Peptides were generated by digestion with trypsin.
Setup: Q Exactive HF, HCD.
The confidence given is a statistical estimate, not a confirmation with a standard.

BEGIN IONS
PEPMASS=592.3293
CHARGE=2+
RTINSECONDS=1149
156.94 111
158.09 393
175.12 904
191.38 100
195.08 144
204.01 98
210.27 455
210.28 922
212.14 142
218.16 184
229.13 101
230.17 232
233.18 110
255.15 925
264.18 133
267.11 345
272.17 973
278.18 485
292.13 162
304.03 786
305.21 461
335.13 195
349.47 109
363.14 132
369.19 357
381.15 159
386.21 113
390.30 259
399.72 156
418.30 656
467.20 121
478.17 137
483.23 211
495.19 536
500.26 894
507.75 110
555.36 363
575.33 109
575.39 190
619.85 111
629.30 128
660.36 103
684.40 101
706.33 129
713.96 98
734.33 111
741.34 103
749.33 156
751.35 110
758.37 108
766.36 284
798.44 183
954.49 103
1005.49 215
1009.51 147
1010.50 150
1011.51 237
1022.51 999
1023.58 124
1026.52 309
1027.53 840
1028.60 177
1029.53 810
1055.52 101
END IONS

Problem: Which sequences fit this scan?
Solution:
  [TMTpro]-LHENNPR | near certain, 99%

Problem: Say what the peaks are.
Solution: 158.09 is y1-NH3 | 175.12 is y1 | 255.15 is y2-NH3 | 272.17 is y2 | 305.21 is whole tag | 363.14 is int HEN-H2O | 369.19 is y3-NH3 | 381.15 is int HEN | 386.21 is y3 | 390.30 is a1 | 399.72 is b4 2+ | 418.30 is b1 | 483.23 is y4-NH3 | 495.19 is int HENN | 500.26 is y4 | 555.36 is b2 | 629.30 is y5 | 684.40 is b3 | 749.33 is y6-NH3 | 766.36 is y6 | 798.44 is b4

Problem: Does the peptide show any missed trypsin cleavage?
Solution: None present.

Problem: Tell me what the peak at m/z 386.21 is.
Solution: The peak at m/z 386.21 comes from y3, that is, the last 3 residues (NPR), charge 1+.

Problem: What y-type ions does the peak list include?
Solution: y1, y2, y3, y4, y5 and y6.